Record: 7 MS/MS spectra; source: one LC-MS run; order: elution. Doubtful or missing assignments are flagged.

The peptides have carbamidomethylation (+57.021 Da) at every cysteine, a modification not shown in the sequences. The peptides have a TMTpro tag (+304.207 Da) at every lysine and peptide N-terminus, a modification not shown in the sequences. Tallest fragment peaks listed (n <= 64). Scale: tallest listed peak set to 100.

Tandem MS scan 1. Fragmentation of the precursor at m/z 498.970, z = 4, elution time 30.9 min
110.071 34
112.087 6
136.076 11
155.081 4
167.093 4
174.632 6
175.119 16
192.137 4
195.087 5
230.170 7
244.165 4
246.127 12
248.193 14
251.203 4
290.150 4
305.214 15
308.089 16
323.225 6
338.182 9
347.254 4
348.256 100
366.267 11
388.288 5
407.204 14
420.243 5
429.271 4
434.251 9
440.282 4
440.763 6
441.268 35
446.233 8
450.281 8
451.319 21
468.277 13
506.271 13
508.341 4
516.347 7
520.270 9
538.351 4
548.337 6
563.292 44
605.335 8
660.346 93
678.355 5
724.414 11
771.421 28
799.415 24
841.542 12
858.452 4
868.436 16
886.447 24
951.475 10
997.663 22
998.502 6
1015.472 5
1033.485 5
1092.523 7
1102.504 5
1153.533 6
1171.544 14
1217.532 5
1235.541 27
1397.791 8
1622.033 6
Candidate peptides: {"YHGHSM[Oxidation]SDPGVS[Phospho]YR": "99%"}
Elemental formula: C76[13C]7H123N22[15N]2O29PS; Intensity explained: 52%
Identified fragments:
110.071 34 immonium H
112.087 6 immonium R-NH3
136.076 11 immonium Y
155.081 4 internal PG
167.093 4 internal HG-CO
174.632 6 none
175.119 16 y1
192.137 4 none
195.087 5 internal HG
230.170 7 none
244.165 4 none
246.127 12 none
248.193 14 none
251.203 4 none
290.150 4 none
305.214 15 intact tag
308.089 16 none
323.225 6 none
338.182 9 y2
347.254 4 none
348.256 100 none
366.267 11 none
388.288 5 none
407.204 14 y3-H3PO4
420.243 5 none
429.271 4 none
434.251 9 none
440.282 4 a1
440.763 6 none
441.268 35 none
446.233 8 none
450.281 8 none
451.319 21 none
468.277 13 b1
506.271 13 y4-H3PO4
508.341 4 none
516.347 7 none
520.270 9 none
538.351 4 none
548.337 6 none
563.292 44 y5-H3PO4
605.335 8 b2
660.346 93 y6-H3PO4
678.355 5 none
724.414 11 none
771.421 28 a4
799.415 24 b4
841.542 12 none
858.452 4 a5
868.436 16 b5-H2O
886.447 24 b5
951.475 10 none
997.663 22 none
998.502 6 none
1015.472 5 b6-H2O
1033.485 5 b6
1092.523 7 none
1102.504 5 b7-H2O
1153.533 6 none
1171.544 14 b8-CH4SO
1217.532 5 b8-H2O
1235.541 27 b8
1397.791 8 none
1622.033 6 none

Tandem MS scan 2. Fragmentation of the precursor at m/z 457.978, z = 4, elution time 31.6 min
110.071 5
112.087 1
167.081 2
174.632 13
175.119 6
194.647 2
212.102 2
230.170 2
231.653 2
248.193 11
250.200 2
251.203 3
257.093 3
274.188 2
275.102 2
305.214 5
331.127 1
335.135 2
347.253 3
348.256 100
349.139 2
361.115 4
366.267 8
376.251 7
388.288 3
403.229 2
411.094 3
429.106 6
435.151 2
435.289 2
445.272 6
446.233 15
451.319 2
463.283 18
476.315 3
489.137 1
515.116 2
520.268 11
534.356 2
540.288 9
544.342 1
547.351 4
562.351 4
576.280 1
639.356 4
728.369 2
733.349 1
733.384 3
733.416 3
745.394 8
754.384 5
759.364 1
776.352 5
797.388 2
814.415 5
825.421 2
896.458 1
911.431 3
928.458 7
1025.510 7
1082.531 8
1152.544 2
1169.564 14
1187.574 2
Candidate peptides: {"ASVSGPNS[Phospho]PSETRR": "98%"}
Elemental formula: C65[13C]7H123N22[15N]2O29P; Intensity explained: 55%; Taxon: Rattus norvegicus
Identified fragments:
110.071 5 none
112.087 1 immonium R-NH3
167.081 2 none
174.632 13 none
175.119 6 y1
194.647 2 none
212.102 2 internal PN
230.170 2 none
231.653 2 none
248.193 11 none
250.200 2 none
251.203 3 none
257.093 3 none
274.188 2 none
275.102 2 none
305.214 5 intact tag
331.127 1 none
335.135 2 none
347.253 3 none
348.256 100 a1
349.139 2 none
361.115 4 none
366.267 8 none
376.251 7 b1
388.288 3 none
403.229 2 none
411.094 3 none
429.106 6 none
435.151 2 none
435.289 2 a2
445.272 6 b2-H2O
446.233 15 none
451.319 2 none
463.283 18 b2
476.315 3 none
489.137 1 none
515.116 2 none
520.268 11 none
534.356 2 a3
540.288 9 none
544.342 1 b3-H2O
547.351 4 none
562.351 4 b3
576.280 1 none
639.356 4 none
728.369 2 y6-NH3
733.349 1 none
733.384 3 none
733.416 3 none
745.394 8 y6
754.384 5 none
759.364 1 none
776.352 5 none
797.388 2 none
814.415 5 y7-H3PO4
825.421 2 none
896.458 1 none
911.431 3 none
928.458 7 y8-H3PO4
1025.510 7 y9-H3PO4
1082.531 8 y10-H3PO4
1152.544 2 none
1169.564 14 y11-H3PO4
1187.574 2 none

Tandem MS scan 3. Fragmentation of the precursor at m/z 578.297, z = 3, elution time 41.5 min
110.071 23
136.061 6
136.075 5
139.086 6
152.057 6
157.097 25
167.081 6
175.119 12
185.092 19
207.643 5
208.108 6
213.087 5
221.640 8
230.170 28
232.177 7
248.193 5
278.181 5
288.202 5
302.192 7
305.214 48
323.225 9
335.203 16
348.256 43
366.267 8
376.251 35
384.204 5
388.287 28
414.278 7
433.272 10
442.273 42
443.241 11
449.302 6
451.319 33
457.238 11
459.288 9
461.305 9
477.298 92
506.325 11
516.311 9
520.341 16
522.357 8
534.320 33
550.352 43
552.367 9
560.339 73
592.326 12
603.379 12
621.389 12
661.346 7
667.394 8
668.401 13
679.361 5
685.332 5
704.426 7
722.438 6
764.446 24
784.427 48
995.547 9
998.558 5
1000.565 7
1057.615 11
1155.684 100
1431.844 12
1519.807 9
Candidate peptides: {"HLNDETTS[Phospho]K": "95%"}
Elemental formula: C58[13C]14H120N15[15N]4O27P; Intensity explained: 25%; Taxon: Rattus norvegicus
Identified fragments:
110.071 23 immonium H
136.061 6 none
136.075 5 none
139.086 6 none
152.057 6 none
157.097 25 none
167.081 6 none
175.119 12 none
185.092 19 none
207.643 5 none
208.108 6 none
213.087 5 none
221.640 8 b1++
230.170 28 none
232.177 7 none
248.193 5 none
278.181 5 b2++
288.202 5 none
302.192 7 none
305.214 48 intact tag
323.225 9 none
335.203 16 b3++
348.256 43 none
366.267 8 none
376.251 35 none
384.204 5 b4-NH3++
388.287 28 none
414.278 7 a1
433.272 10 none
442.273 42 b1
443.241 11 none
449.302 6 none
451.319 33 y1
457.238 11 b5++
459.288 9 none
461.305 9 none
477.298 92 none
506.325 11 none
516.311 9 none
520.341 16 y2-H3PO4
522.357 8 none
534.320 33 none
550.352 43 none
552.367 9 none
560.339 73 none
592.326 12 none
603.379 12 none
621.389 12 y3-H3PO4
661.346 7 none
667.394 8 none
668.401 13 none
679.361 5 none
685.332 5 none
704.426 7 none
722.438 6 y4-H3PO4
764.446 24 none
784.427 48 b4
995.547 9 none
998.558 5 none
1000.565 7 none
1057.615 11 none
1155.684 100 none
1431.844 12 none
1519.807 9 none

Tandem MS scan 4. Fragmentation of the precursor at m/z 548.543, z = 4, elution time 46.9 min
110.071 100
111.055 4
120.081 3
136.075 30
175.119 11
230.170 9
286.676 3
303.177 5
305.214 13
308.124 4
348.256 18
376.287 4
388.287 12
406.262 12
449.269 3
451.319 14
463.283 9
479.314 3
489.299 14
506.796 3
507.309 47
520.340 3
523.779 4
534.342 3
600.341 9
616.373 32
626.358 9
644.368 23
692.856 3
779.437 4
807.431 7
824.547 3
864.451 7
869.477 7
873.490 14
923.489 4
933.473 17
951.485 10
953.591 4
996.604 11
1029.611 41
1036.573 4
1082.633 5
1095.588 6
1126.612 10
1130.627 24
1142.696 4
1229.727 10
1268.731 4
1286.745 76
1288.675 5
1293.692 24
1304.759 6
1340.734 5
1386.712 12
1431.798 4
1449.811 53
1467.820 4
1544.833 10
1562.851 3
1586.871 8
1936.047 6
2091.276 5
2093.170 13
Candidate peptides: {"TTHYGSLPQKS[Phospho]QR": "99%"}
Elemental formula: C80[13C]14H154N23[15N]4O30P; Intensity explained: 66%; Taxon: Rattus norvegicus
Identified fragments:
110.071 100 immonium H
111.055 4 none
120.081 3 none
136.075 30 immonium Y
175.119 11 y1
230.170 9 none
286.676 3 none
303.177 5 y2
305.214 13 intact tag
308.124 4 internal YGS
348.256 18 none
376.287 4 none
388.287 12 none
406.262 12 b1
449.269 3 none
451.319 14 none
463.283 9 none
479.314 3 a2
489.299 14 b2-H2O
506.796 3 none
507.309 47 b2
520.340 3 none
523.779 4 b7-H2O++
534.342 3 none
600.341 9 none
616.373 32 a3
626.358 9 b3-H2O
644.368 23 b3
692.856 3 none
779.437 4 a4
807.431 7 b4
824.547 3 none
864.451 7 b5
869.477 7 none
873.490 14 none
923.489 4 a6
933.473 17 b6-H2O
951.485 10 b6
953.591 4 none
996.604 11 none
1029.611 41 y6-H3PO4
1036.573 4 none
1082.633 5 none
1095.588 6 none
1126.612 10 none
1130.627 24 none
1142.696 4 y7-H3PO4
1229.727 10 y8-H3PO4
1268.731 4 none
1286.745 76 y9-H3PO4
1288.675 5 none
1293.692 24 none
1304.759 6 none
1340.734 5 none
1386.712 12 none
1431.798 4 none
1449.811 53 y10-H3PO4
1467.820 4 none
1544.833 10 none
1562.851 3 none
1586.871 8 y11-H3PO4
1936.047 6 none
2091.276 5 none
2093.170 13 none

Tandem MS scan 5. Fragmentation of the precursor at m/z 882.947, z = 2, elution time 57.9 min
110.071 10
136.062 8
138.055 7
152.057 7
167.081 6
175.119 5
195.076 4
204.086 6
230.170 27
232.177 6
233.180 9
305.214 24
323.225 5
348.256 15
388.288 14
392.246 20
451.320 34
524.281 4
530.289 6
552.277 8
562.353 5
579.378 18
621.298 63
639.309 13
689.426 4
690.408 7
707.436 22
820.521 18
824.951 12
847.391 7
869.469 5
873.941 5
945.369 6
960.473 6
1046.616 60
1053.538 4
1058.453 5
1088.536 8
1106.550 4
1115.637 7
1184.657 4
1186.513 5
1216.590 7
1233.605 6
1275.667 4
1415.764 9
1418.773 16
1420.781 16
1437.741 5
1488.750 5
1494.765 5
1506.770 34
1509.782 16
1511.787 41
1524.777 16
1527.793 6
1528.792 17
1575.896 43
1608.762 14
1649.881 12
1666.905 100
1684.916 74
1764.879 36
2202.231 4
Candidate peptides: {"SCS[Phospho]PELQQK": "99%"}
Elemental formula: C59[13C]14H124N15[15N]4O26PS; Intensity explained: 38%
Identified fragments:
110.071 10 none
136.062 8 none
138.055 7 none
152.057 7 none
167.081 6 none
175.119 5 none
195.076 4 none
204.086 6 none
230.170 27 none
232.177 6 none
233.180 9 none
305.214 24 intact tag
323.225 5 none
348.256 15 none
388.288 14 none
392.246 20 b1
451.320 34 y1
524.281 4 a2
530.289 6 none
552.277 8 b2
562.353 5 y2-NH3
579.378 18 y2
621.298 63 b3-H3PO4
639.309 13 none
689.426 4 y3-H2O
690.408 7 y3-NH3
707.436 22 y3
820.521 18 y4
824.951 12 none
847.391 7 b5-H3PO4
869.469 5 none
873.941 5 precursor-H2O++
945.369 6 b5
960.473 6 b6-H3PO4
1046.616 60 y6
1053.538 4 none
1058.453 5 b6
1088.536 8 b7-H3PO4
1106.550 4 none
1115.637 7 y7-H3PO4
1184.657 4 none
1186.513 5 b7
1216.590 7 b8-H3PO4
1233.605 6 none
1275.667 4 y8-H3PO4
1415.764 9 none
1418.773 16 none
1420.781 16 none
1437.741 5 none
1488.750 5 none
1494.765 5 none
1506.770 34 none
1509.782 16 none
1511.787 41 none
1524.777 16 none
1527.793 6 none
1528.792 17 none
1575.896 43 none
1608.762 14 none
1649.881 12 none
1666.905 100 none
1684.916 74 none
1764.879 36 precursor
2202.231 4 none

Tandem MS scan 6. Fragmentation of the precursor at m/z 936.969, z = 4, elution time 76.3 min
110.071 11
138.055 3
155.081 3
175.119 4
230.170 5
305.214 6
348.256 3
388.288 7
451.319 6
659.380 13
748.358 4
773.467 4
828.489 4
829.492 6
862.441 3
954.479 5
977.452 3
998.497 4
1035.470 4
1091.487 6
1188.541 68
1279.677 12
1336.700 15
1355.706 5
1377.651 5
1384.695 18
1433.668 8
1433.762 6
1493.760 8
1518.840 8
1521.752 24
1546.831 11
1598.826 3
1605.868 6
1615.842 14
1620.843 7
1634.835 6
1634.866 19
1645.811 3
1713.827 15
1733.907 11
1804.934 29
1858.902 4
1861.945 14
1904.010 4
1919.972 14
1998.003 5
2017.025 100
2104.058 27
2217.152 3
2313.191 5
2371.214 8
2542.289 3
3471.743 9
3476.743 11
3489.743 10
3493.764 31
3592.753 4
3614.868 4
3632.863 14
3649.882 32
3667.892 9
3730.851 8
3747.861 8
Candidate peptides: {"RESLTSFGNGPLS[Phospho]PGGPSKPGGGGGGPGSGSTSR": "20%", "RESLTS[Phospho]FGNGPLSPGGPSKPGGGGGGPGSGSTSR": "15%", "RES[Phospho]LTSFGNGPLSPGGPSKPGGGGGGPGSGSTSR": "10%", "RESLT[Phospho]SFGNGPLSPGGPSKPGGGGGGPGSGSTSR": "10%"}
The fragments leave the site open.
Identified fragments for the leading candidate:
110.071 11 none
138.055 3 none
155.081 3 none
175.119 4 y1
230.170 5 none
305.214 6 intact tag
348.256 3 none
388.288 7 none
451.319 6 none
659.380 13 b3-H2O
748.358 4 y8
773.467 4 none
828.489 4 none
829.492 6 none
862.441 3 none
954.479 5 none
977.452 3 none
998.497 4 none
1035.470 4 none
1091.487 6 none
1188.541 68 none
1279.677 12 b19++
1336.700 15 b10-NH3
1355.706 5 none
1377.651 5 none
1384.695 18 none
1433.668 8 none
1433.762 6 b11-NH3
1493.760 8 none
1518.840 8 none
1521.752 24 none
1546.831 11 b12-NH3
1598.826 3 none
1605.868 6 none
1615.842 14 none
1620.843 7 none
1634.835 6 none
1634.866 19 none
1645.811 3 none
1713.827 15 b13-NH3
1733.907 11 none
1804.934 29 none
1858.902 4 none
1861.945 14 none
1904.010 4 none
1919.972 14 none
1998.003 5 y21-NH3
2017.025 100 none
2104.058 27 none
2217.152 3 none
2313.191 5 none
2371.214 8 none
2542.289 3 none
3471.743 9 none
3476.743 11 none
3489.743 10 none
3493.764 31 none
3592.753 4 none
3614.868 4 none
3632.863 14 none
3649.882 32 none
3667.892 9 none
3730.851 8 none
3747.861 8 none

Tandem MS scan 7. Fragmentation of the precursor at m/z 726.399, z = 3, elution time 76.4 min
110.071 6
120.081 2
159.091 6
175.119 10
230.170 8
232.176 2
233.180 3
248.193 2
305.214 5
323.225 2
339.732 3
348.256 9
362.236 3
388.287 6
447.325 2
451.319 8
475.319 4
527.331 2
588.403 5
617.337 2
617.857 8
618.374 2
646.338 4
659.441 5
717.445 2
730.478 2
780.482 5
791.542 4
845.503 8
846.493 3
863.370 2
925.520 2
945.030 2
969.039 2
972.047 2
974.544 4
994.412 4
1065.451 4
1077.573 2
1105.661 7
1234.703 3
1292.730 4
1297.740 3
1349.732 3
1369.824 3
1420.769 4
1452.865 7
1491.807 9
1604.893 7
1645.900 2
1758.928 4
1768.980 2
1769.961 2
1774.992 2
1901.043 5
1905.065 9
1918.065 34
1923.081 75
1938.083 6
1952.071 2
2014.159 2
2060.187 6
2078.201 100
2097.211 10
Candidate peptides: {"GILAADESTGS[Phospho]IAKR": "55%", "GILAADES[Phospho]TGSIAKR": "25%", "GILAADEST[Phospho]GSIAKR": "20%"}
The fragments leave the site open.
Identified fragments for the leading candidate:
110.071 6 none
120.081 2 none
159.091 6 none
175.119 10 y1
230.170 8 none
232.176 2 none
233.180 3 none
248.193 2 none
305.214 5 intact tag
323.225 2 none
339.732 3 y3++
348.256 9 none
362.236 3 b1
388.287 6 none
447.325 2 a2
451.319 8 none
475.319 4 b2
527.331 2 none
588.403 5 b3
617.337 2 none
617.857 8 y9-H3PO4++
618.374 2 none
646.338 4 none
659.441 5 b4
717.445 2 none
730.478 2 b5
780.482 5 none
791.542 4 y4
845.503 8 b6
846.493 3 none
863.370 2 none
925.520 2 none
945.030 2 none
969.039 2 none
972.047 2 none
974.544 4 b7
994.412 4 none
1065.451 4 none
1077.573 2 none
1105.661 7 y8-H3PO4
1234.703 3 y9-H3PO4
1292.730 4 none
1297.740 3 none
1349.732 3 y10-H3PO4
1369.824 3 none
1420.769 4 y11-H3PO4
1452.865 7 none
1491.807 9 y12-H3PO4
1604.893 7 y13-H3PO4
1645.900 2 none
1758.928 4 none
1768.980 2 none
1769.961 2 none
1774.992 2 none
1901.043 5 none
1905.065 9 none
1918.065 34 none
1923.081 75 none
1938.083 6 none
1952.071 2 none
2014.159 2 none
2060.187 6 none
2078.201 100 none
2097.211 10 none

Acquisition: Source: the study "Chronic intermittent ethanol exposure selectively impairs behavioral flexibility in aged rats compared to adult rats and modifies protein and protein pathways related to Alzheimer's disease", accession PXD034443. organism=Rattus norvegicus. Sample details: material: hippocampus; time: aged (70 weeks old at start); extract: phosphopeptide enrichment; tmt mix: ethanol gavage and water gavage rats; fraction: 5. Digestion: trypsin. For these measurements the instrument was Q Exactive HF.